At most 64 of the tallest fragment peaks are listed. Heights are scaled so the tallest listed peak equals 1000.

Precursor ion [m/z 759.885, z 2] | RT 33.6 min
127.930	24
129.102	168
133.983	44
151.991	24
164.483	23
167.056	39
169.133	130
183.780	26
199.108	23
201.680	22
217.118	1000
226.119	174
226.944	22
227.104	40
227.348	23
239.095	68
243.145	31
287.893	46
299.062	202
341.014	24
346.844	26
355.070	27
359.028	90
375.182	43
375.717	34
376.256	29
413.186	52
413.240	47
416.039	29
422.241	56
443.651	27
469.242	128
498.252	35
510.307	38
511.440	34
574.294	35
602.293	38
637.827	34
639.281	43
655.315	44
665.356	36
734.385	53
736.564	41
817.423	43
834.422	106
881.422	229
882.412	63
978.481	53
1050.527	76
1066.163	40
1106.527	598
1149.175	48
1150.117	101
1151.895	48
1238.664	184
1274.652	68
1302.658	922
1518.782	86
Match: GGKPEPPAM[Oxidation]PQPVPT (confidence 99%)
Formula: C67H107N17O21S
Monoisotopic mass: 1517.7548 Da
Share of listed intensity explained: 63%
Bonds covered: 8 of 14
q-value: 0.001
Organism: Homo sapiens
Observed mass: 1517.755 Da
Order not shown by the fragments: G1-K3, P4-E5, P6-A8, P14-T15
Assignments: 217.118 (y2); 1302.658 (b13); 1106.527 (b11); 881.422 (b9); 226.119 (b3-NH3); 469.242 (b5); 1050.527 (y10); 1274.652 (a13); 422.241 (int PQPV); 734.385 (b8); 978.481 (b10); 413.186 (int PPAM[Oxidation]); 413.240 (y4); 639.281 (int PEPPAM[Oxidation]); 817.423 (b9-CH4SO); 227.104 (int PE); 602.293 (b12++); 243.145 (b3); 199.108 (y2-H2O)

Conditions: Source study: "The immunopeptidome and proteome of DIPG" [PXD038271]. Species of origin: Homo sapiens. Sample details: strain: SU-DIPG35; material: cultured cells; health: diffuse intrinsic pontine glioma; medium: tumor stem medium; extract: HLA-A2 peptide pull-down (BB7.2); method: Q Exactive Plus, nanoLC-MS/MS DDA. Sample preparation did not include digestion with a protease.